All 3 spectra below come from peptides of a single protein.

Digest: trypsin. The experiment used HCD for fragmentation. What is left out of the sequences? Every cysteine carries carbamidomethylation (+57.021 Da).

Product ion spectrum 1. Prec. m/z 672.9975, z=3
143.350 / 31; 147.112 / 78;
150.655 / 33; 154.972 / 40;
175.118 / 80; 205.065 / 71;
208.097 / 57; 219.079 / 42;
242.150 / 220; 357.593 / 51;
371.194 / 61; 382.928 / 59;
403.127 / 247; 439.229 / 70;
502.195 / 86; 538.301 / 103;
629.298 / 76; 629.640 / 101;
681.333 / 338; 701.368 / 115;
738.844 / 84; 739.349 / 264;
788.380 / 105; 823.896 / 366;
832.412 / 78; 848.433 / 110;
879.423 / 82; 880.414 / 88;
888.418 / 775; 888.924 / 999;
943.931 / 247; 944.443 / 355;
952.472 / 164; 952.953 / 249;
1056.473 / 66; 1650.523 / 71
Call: IQEAVDNRQDFYVTYR, 99%
Fragment ions:
143.350 / 31 <?>; 147.112 / 78 <?>;
150.655 / 33 <?>; 154.972 / 40 <?>;
175.118 / 80 <y1>; 205.065 / 71 <?>;
208.097 / 57 <?>; 219.079 / 42 <?>;
242.150 / 220 <b2>; 357.593 / 51 <?>;
371.194 / 61 <b3>; 382.928 / 59 <?>;
403.127 / 247 <?>; 439.229 / 70 <y3>;
502.195 / 86 <?>; 538.301 / 103 <y4>;
629.298 / 76 <?>; 629.640 / 101 <?>;
681.333 / 338 <y10^2>; 701.368 / 115 <y5>;
738.844 / 84 <y11^2>; 739.349 / 264 <?>;
788.380 / 105 <y12^2>; 823.896 / 366 <y13^2>;
832.412 / 78 <?>; 848.433 / 110 <y6>;
879.423 / 82 <y14-H2O^2>; 880.414 / 88 <?>;
888.418 / 775 <y14^2>; 888.924 / 999 <y14^2 isotope>;
943.931 / 247 <y15-NH3^2>; 944.443 / 355 <?>;
952.472 / 164 <?>; 952.953 / 249 <?>;
1056.473 / 66 <?>; 1650.523 / 71 <?>

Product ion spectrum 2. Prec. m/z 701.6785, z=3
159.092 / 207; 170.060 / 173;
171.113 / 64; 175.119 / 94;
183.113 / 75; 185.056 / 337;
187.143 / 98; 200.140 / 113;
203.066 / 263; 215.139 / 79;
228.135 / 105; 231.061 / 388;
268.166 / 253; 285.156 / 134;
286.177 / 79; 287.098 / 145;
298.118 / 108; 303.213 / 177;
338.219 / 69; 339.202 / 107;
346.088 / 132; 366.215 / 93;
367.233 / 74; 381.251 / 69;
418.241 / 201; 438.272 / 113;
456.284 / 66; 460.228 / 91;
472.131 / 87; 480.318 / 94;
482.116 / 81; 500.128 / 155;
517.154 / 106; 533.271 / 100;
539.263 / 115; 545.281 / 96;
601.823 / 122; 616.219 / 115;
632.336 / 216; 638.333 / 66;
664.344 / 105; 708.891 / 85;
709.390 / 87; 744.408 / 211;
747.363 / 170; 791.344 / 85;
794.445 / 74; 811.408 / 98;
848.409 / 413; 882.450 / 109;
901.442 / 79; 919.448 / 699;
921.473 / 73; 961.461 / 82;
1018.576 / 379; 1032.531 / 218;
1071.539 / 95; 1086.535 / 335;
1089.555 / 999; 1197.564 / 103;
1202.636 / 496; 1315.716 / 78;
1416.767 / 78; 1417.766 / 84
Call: DDDGNVATILGIATDVDDRK, 99%
Fragment ions:
159.092 / 207 <?>; 170.060 / 173 <?>;
171.113 / 64 <int(VA)>; 175.119 / 94 <?>;
183.113 / 75 <?>; 185.056 / 337 <?>;
187.143 / 98 <int(TI-CO)>; 200.140 / 113 <?>;
203.066 / 263 <a2>; 215.139 / 79 <int(TI)>;
228.135 / 105 <?>; 231.061 / 388 <b2>;
268.166 / 253 <int(ATI-H2O)>; 285.156 / 134 <int(NVA)>;
286.177 / 79 <int(ATI)>; 287.098 / 145 <int(DGN)>;
298.118 / 108 <?>; 303.213 / 177 <y2>;
338.219 / 69 <?>; 339.202 / 107 <?>;
346.088 / 132 <b3>; 366.215 / 93 <?>;
367.233 / 74 <?>; 381.251 / 69 <?>;
418.241 / 201 <y3>; 438.272 / 113 <?>;
456.284 / 66 <?>; 460.228 / 91 <y8^2>;
472.131 / 87 <?>; 480.318 / 94 <?>;
482.116 / 81 <?>; 500.128 / 155 <b5-NH3>;
517.154 / 106 <b5>; 533.271 / 100 <y4>;
539.263 / 115 <?>; 545.281 / 96 <y10^2>;
601.823 / 122 <y11^2>; 616.219 / 115 <b6>;
632.336 / 216 <y5>; 638.333 / 66 <?>;
664.344 / 105 <?>; 708.891 / 85 <y13^2>;
709.390 / 87 <y13^2 isotope>; 744.408 / 211 <y14^2>;
747.363 / 170 <y6>; 791.344 / 85 <?>;
794.445 / 74 <?>; 811.408 / 98 <?>;
848.409 / 413 <y7>; 882.450 / 109 <?>;
901.442 / 79 <y8-H2O>; 919.448 / 699 <y8>;
921.473 / 73 <?>; 961.461 / 82 <?>;
1018.576 / 379 <?>; 1032.531 / 218 <y9>;
1071.539 / 95 <y10-H2O>; 1086.535 / 335 <?>;
1089.555 / 999 <y10>; 1197.564 / 103 <?>;
1202.636 / 496 <y11>; 1315.716 / 78 <y12>;
1416.767 / 78 <y13>; 1417.766 / 84 <y13 isotope>

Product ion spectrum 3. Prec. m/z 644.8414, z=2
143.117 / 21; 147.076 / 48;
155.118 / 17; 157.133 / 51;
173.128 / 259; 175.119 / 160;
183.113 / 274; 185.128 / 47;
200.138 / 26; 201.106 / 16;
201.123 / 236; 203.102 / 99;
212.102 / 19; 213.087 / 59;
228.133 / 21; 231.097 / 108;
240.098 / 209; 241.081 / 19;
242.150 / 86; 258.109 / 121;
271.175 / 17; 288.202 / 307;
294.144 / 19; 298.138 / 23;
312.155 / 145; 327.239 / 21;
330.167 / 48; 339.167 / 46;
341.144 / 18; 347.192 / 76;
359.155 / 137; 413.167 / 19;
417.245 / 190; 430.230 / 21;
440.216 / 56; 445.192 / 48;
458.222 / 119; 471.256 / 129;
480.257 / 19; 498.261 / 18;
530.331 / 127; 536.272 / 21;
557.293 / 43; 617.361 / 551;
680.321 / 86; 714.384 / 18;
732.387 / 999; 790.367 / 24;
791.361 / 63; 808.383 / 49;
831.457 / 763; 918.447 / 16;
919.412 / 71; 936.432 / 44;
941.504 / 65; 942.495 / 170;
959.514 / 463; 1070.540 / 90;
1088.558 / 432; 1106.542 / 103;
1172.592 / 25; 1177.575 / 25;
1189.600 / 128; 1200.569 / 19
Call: VTEQVDSIEIR, 99%
Fragment ions:
143.117 / 21 <?>; 147.076 / 48 <?>;
155.118 / 17 <?>; 157.133 / 51 <?>;
173.128 / 259 <a2>; 175.119 / 160 <y1>;
183.113 / 274 <b2-H2O>; 185.128 / 47 <?>;
200.138 / 26 <int(QV-CO)>; 201.106 / 16 <?>;
201.123 / 236 <b2>; 203.102 / 99 <int(TE-CO)>;
212.102 / 19 <?>; 213.087 / 59 <int(TE-H2O)>;
228.133 / 21 <int(QV)>; 231.097 / 108 <int(TE)>;
240.098 / 209 <int(EQ-H2O)>; 241.081 / 19 <?>;
242.150 / 86 <?>; 258.109 / 121 <int(EQ)>;
271.175 / 17 <y2-NH3>; 288.202 / 307 <y2>;
294.144 / 19 <?>; 298.138 / 23 <?>;
312.155 / 145 <b3-H2O>; 327.239 / 21 <?>;
330.167 / 48 <b3>; 339.167 / 46 <?>;
341.144 / 18 <int(TEQ-H2O)>; 347.192 / 76 <?>;
359.155 / 137 <int(TEQ)>; 413.167 / 19 <?>;
417.245 / 190 <y3>; 430.230 / 21 <a4>;
440.216 / 56 <b4-H2O>; 445.192 / 48 <int(DSIE)>;
458.222 / 119 <b4>; 471.256 / 129 <y8-H2O^2>;
480.257 / 19 <y8^2>; 498.261 / 18 <?>;
530.331 / 127 <y4>; 536.272 / 21 <y9-NH3^2>;
557.293 / 43 <b5>; 617.361 / 551 <y5>;
680.321 / 86 <?>; 714.384 / 18 <y6-H2O>;
732.387 / 999 <y6>; 790.367 / 24 <?>;
791.361 / 63 <?>; 808.383 / 49 <?>;
831.457 / 763 <y7>; 918.447 / 16 <?>;
919.412 / 71 <?>; 936.432 / 44 <?>;
941.504 / 65 <y8-H2O>; 942.495 / 170 <y8-NH3>;
959.514 / 463 <y8>; 1070.540 / 90 <y9-H2O>;
1088.558 / 432 <y9>; 1106.542 / 103 <?>;
1172.592 / 25 <?>; 1177.575 / 25 <?>;
1189.600 / 128 <y10>; 1200.569 / 19 <?>

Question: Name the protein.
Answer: histidine kinase (Bd1657, Q6MMH4, Bdellovibrio bacteriovorus).

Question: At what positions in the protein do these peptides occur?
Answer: DDDGNVATILGIATDVDDRK (114-133), IQEAVDNRQDFYVTYR (207-222), VTEQVDSIEIR (425-435).

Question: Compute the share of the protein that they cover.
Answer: Coverage: 47 of 509 residues, 9%.